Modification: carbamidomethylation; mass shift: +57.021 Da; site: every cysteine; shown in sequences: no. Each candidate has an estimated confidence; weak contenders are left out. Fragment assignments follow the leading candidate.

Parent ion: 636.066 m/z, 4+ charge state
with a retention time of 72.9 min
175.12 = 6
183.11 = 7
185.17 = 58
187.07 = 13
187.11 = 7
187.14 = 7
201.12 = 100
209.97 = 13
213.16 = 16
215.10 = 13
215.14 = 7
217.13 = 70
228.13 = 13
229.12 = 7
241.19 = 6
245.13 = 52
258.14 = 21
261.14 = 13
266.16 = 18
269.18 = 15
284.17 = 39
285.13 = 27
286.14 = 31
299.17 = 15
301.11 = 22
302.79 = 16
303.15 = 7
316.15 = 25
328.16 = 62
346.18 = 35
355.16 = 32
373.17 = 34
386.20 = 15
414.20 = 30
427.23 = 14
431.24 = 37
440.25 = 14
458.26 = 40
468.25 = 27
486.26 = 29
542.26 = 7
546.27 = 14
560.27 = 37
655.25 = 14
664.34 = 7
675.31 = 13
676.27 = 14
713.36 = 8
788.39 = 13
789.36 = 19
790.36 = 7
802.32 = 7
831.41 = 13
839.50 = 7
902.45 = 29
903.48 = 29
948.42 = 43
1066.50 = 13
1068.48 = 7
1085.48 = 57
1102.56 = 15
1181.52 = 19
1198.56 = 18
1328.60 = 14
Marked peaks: 284.17 -> y2, 431.24 -> y3, 546.27 -> y4, 675.31 -> y5, 788.39 -> y6, 948.42 -> y7, 1085.48 -> y8, 1198.56 -> y9, 201.12 -> b2, 316.15 -> b3, 373.17 -> b4, 486.26 -> b5, 266.16 -> y2-18, 183.11 -> b2-18, 355.16 -> b4-18, 468.25 -> b5-18, 458.26 -> a5, 228.13 -> int GGL, 286.14 -> int LDG, 299.17 -> int AGGL, 301.11 -> int DAGG, 328.16 -> int PFT-18, 346.18 -> int PFT, 560.27 -> int PFTVD
Sequences that fit:
1. SLDGIPFTVDAGGLIHCIEDFHK (0.99)
Mods: only the fixed ones | Molecular formula: C114H173N29O35S | Theoretical neutral mass: 2540.2370 Da | Bonds covered: 12 of 22 | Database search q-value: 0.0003 | Protein match: Lipoma-preferred partner (LPP, Q93052) | Residues: 508-530 | Protein's organism: Homo sapiens

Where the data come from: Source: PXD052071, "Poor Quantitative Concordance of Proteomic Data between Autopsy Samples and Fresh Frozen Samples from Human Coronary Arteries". Taxonomy: Homo sapiens. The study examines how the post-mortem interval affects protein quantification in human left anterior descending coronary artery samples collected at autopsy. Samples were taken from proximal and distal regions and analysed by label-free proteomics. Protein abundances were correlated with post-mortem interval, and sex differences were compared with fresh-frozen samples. Sample details: material: left anterior descending coronary artery, proximal segment. Peptides were generated by digestion with trypsin. Fragment spectra were generated by HCD and measured on Q Exactive HF.